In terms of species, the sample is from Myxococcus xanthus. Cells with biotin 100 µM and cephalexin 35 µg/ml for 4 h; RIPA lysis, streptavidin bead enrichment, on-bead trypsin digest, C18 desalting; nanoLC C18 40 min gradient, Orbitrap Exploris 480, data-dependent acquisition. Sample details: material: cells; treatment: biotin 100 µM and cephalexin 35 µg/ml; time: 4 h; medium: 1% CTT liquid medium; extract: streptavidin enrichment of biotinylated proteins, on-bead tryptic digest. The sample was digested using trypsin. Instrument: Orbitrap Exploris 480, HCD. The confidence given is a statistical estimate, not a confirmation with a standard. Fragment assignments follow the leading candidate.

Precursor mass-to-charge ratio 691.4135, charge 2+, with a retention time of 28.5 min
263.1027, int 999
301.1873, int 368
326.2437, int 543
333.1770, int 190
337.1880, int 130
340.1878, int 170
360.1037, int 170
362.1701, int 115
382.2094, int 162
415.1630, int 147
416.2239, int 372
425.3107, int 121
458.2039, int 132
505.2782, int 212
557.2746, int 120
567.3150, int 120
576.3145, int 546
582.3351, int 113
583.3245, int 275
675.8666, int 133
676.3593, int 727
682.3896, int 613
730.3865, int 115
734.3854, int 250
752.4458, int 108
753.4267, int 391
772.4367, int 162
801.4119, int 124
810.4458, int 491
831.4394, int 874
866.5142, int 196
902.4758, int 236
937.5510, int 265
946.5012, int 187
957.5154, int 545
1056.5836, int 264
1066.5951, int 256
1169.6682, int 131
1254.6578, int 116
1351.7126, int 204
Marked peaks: y3 +PGK 301.1873, y7 682.3896, y8 +A 753.4267, y9 +G 810.4458, y10 +F 957.5154, y11 +V 1056.5836, y12 +I 1169.6682, b3 +IVI 326.2437, b4 +V 425.3107, int. PVGQ 382.2094
First choice: IVIVFGAPVGQPGK
Certainty: 0.99
Competing matches: -
Modifications: none
Calculated mass: 1380.8129 Da
Bond coverage: 7 of 13
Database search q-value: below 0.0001
Measured neutral mass: 1380.812 Da
Likely also present: KYNVAPVSSPIEVQYAIAPGTAMVQK, charge 4, m/z 691.12; its peaks: b4 505.2782, b5 576.3145, y7 734.3854, b7 772.4367, y8 831.4394, y9 902.4758, b9 946.5012